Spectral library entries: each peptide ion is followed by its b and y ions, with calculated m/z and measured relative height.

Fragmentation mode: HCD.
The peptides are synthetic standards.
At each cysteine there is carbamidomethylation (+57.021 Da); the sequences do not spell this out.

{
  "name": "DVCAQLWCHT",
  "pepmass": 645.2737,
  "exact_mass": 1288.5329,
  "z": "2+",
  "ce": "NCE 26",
  "mz_values": [120.066,215.103,257.124,375.133,417.155,422.692,446.170,538.226,574.229,585.745,587.760,603.234,687.313,716.318,844.377,873.392,915.414,1075.445],
  "intensity_values": [2.0,39.0,30.0,56.0,46.0,2.0,20.0,100.0,17.0,2.0,3.0,79.0,20.0,54.0,39.0,4.0,56.0,49.0],
  "assignment": ["y(1)","b(2)","y(2)","b(3)","y(3)","y(6)++","b(4)","y(8)++","b(5)","b(9)++","y(9)++","y(4)","b(6)","y(5)","y(6)","b(7)","y(7)","y(8)"]
}

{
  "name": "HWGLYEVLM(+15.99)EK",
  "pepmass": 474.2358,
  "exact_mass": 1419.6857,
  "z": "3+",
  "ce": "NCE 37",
  "mz_values": [147.113,212.099,276.155,324.146,381.167,423.191,494.251,536.275,635.343,657.314,764.386,786.357],
  "intensity_values": [47.6,2.4,26.2,88.1,69.0,59.5,100.0,57.1,28.6,31.0,9.5,21.4],
  "assignment": ["y(1)","y(3)++","y(2)","b(2)","b(3)","y(3)","b(4)","y(4)","y(5)","b(5)","y(6)","b(6)"]
}

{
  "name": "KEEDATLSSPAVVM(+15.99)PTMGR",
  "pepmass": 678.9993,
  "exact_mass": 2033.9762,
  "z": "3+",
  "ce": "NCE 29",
  "mz_values": [175.119,232.140,281.144,354.662,404.196,453.730,502.214,529.754,537.775,561.281,565.272,614.806,708.317,767.392,787.383,807.385,874.415,906.454,961.447,977.491,1058.500,1074.543,1129.537,1228.606],
  "intensity_values": [50.0,7.1,7.1,10.7,7.1,7.1,7.1,10.7,28.6,100.0,10.7,7.1,42.8,7.1,21.4,35.7,17.9,14.3,25.0,10.7,7.1,7.1,21.4,14.3],
  "assignment": ["y(1)","y(2)","y(5)++","y(6)++","y(7)++","y(8)++","b(4)","b(10)++","y(10)++","y(5)","b(11)++","b(12)++","y(6)","y(15)++","b(7)","y(7)","b(8)","y(8)","b(9)","y(9)","b(10)","y(10)","b(11)","b(12)"]
}

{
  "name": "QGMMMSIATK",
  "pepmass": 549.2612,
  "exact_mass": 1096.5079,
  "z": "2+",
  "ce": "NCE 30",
  "mz_values": [147.113,186.087,248.160,317.128,319.198,391.201,432.282,519.314,650.354,781.395,912.435,969.457],
  "intensity_values": [35.0,16.0,40.0,15.0,47.0,6.0,18.0,87.0,100.0,61.0,26.0,25.0],
  "assignment": ["y(1)","b(2)","y(2)","b(3)","y(3)","y(7)++","y(4)","y(5)","y(6)","y(7)","y(8)","y(9)"]
}